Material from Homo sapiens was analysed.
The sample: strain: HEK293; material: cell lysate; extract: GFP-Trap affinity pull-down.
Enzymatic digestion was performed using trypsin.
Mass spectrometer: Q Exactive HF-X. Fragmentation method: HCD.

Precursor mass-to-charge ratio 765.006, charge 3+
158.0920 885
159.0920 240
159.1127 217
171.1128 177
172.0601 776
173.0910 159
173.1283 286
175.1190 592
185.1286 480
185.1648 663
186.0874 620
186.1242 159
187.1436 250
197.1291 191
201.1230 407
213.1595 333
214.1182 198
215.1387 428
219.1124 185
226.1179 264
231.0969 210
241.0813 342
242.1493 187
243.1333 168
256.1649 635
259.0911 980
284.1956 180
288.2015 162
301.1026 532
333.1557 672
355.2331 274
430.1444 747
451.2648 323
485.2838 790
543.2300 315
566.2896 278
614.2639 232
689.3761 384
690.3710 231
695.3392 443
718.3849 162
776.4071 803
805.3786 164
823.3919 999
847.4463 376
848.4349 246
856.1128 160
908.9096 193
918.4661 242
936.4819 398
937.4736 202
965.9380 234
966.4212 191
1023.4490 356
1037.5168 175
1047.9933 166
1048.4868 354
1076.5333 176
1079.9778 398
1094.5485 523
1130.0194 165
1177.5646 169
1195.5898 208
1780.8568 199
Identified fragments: 158.09 = a2, 175.12 = y1, 186.09 = b2, 288.20 = y2, 333.16 = b3, 451.26 = y3, 566.29 = y4, 695.34 = y5, 805.38 = y6-H2O, 823.39 = y6, 918.47 = y7-H2O, 936.48 = y7, 1037.52 = y8, 1076.53 = y9-H2O, 1094.55 = y9, 1177.56 = y10-H2O, 1195.59 = y10
Hits:
  NAFACFDEEATGTIQEDYLR (high, 99%)
Modified residues: none; Elemental formula: C99H145N25O36S; Intensity explained: 31%; Backbone bonds with an ion: 12 of 19; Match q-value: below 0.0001